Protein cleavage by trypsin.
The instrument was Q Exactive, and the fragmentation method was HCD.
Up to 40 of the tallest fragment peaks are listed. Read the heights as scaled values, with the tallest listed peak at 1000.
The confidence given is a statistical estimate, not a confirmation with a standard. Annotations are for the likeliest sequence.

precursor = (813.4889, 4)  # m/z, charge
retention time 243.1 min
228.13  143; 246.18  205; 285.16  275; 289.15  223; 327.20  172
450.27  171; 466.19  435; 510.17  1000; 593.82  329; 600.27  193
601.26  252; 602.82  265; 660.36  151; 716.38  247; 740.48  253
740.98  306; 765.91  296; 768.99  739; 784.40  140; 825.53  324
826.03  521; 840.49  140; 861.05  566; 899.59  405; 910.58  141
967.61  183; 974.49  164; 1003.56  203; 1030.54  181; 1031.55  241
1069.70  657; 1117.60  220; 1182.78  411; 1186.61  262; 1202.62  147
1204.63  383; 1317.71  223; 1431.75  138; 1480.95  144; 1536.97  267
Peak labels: 228.13 [int LN], 246.18 [y2], 285.16 [int NVA], 327.20 [int LNV], 466.19 [int TYNS], 593.82 [b11-H2O++], 602.82 [b11++], 716.38 [b13++], 740.48 [y14++], 740.98 [y14++ M+1], 765.91 [b14++], 768.99 [y15++], 825.53 [y16++], 826.03 [y16++ M+1], 840.49 [b8], 861.05 [y17++], 899.59 [y8], 910.58 [y18++], 967.61 [y19++], 1003.56 [b9], 1069.70 [y10], 1117.60 [b10], 1182.78 [y11], 1186.61 [b11-H2O], 1204.63 [b11], 1317.71 [b12], 1431.75 [b13], 1536.97 [y15]
Assignment: VLAGLRETYNSLNVAIGPTVIGIGILKEIVK
ID confidence: 0.90
Mods: none | Mass error: +6.2 ppm | Cleavages seen: 14 of 30 | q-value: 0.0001 | Order not shown by the fragments: V1-T8, P18-V20, G22-I23, G24-I29, V30-K31